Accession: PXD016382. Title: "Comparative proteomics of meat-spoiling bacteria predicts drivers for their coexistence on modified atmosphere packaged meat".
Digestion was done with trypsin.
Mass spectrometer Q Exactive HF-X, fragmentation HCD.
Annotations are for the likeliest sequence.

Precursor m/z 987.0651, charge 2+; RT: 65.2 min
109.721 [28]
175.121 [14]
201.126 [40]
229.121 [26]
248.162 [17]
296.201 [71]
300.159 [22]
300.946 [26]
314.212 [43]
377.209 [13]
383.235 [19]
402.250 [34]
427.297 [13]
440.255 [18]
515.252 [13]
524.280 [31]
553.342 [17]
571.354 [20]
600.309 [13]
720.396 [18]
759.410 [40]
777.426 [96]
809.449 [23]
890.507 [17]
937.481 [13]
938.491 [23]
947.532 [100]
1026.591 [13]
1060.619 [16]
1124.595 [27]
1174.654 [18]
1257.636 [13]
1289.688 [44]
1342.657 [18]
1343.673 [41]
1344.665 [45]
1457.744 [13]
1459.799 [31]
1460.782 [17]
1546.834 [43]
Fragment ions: 201.126: b2 | 229.121: int ID | 248.162: y2 | 296.201: b3-H2O | 314.212: b3 | 377.209: y3 | 427.297: b4 | 524.280: y4 | 553.342: b6-H2O | 571.354: b6 | 720.396: y6 | 759.410: y7-H2O | 777.426: y7 | 890.507: y8 | 947.532: y9 | 1026.591: b10 | 1060.619: y10 | 1174.654: y11 | 1289.688: y12 | 1459.799: y14 | 1546.834: y15
Match: ISLLSGIDNIGIGPVFETK - firm
Modified residues: none; Formula: C90H149N21O28; Mass error: +14.0 ppm; Share of listed intensity explained: 63%